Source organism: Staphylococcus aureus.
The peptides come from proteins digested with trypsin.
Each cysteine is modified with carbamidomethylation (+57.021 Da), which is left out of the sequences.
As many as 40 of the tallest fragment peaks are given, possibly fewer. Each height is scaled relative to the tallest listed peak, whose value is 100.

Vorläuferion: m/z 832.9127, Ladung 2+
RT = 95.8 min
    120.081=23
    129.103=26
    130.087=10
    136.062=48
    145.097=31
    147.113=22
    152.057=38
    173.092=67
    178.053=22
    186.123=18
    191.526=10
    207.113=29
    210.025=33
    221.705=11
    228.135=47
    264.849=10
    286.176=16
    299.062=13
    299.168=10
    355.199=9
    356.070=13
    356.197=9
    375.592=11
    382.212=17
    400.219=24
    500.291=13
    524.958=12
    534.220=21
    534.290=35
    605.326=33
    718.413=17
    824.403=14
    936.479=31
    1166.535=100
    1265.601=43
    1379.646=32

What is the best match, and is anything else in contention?
1. TALNVN[+0.9840]DSMLAGTGTAK (0.98)

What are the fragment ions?
y1-H2O 129.103
y1-NH3 130.087
a2 145.097
y1 147.113
b2 173.092
internal-LN 228.135
b3 286.176
b4-H2O 382.212
b4 400.219
y6 534.290
y7 605.326
y8 718.413
prec-NH3²⁺ 824.403
y10 936.479
y12 1166.535
y13 1265.601
y14 1379.646

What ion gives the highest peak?
The peak at m/z 1166.535 comes from y12, that is, the last 12 residues (NDSMLAGTGTAK), charge 1+.

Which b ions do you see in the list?
b2, b3 and b4.